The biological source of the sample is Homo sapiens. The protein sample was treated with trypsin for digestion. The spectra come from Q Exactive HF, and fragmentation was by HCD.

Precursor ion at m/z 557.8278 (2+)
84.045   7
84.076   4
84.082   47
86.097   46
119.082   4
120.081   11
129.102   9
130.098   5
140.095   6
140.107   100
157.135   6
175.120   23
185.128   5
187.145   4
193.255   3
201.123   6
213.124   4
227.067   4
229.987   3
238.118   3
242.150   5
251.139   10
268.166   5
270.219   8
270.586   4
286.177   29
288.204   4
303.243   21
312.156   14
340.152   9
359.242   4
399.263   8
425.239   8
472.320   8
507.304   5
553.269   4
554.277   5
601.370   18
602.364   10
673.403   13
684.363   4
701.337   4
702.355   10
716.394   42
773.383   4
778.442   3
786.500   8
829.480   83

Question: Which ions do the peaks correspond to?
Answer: immonium E-H2O 84.045, immonium L/I 86.097, y1 175.120, b2-H2O 268.166, b2 286.177, y2 359.242, b3 399.263, y3 472.320, y7(2+) 507.304, y4 601.370, y5 716.394, y6 829.480

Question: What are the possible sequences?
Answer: TK[+56.0262]LDELK[+56.0262]R
Confidence: 0.90
Also possible: none

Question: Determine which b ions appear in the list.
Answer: b2 and b3.